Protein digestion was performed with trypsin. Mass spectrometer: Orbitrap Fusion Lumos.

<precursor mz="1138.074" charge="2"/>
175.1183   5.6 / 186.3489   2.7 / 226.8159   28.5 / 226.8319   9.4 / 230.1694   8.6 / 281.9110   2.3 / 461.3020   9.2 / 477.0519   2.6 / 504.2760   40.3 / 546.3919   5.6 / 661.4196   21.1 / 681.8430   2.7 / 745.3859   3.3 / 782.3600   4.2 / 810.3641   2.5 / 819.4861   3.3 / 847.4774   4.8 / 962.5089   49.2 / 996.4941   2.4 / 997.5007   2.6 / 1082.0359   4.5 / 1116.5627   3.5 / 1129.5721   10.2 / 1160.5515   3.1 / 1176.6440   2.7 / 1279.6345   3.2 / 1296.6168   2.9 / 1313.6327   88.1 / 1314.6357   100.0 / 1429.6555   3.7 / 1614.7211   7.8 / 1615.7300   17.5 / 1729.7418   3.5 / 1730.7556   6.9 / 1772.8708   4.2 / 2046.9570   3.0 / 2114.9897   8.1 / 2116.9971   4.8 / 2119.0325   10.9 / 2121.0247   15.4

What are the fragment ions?
175.1183 y1; 504.2760 y4; 546.3919 b2; 661.4196 b3; 681.8430 b10-18^2+; 782.3600 y6; 819.4861 a5; 847.4774 b5; 962.5089 b6; 996.4941 y8; 997.5007 y8 13C; 1279.6345 b9; 1296.6168 y11-17; 1313.6327 y11; 1314.6357 y11 13C; 1614.7211 y14; 1729.7418 y15; 1730.7556 y15 13C

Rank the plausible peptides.
LK[+304.2071]DGEDPGYTLYDLSER (99%)

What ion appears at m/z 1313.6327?
The identity of the m/z 1313.6327 peak is y11: the last 11 residues (PGYTLYDLSER), charge 1+.

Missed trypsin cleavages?
n = 1; after K2.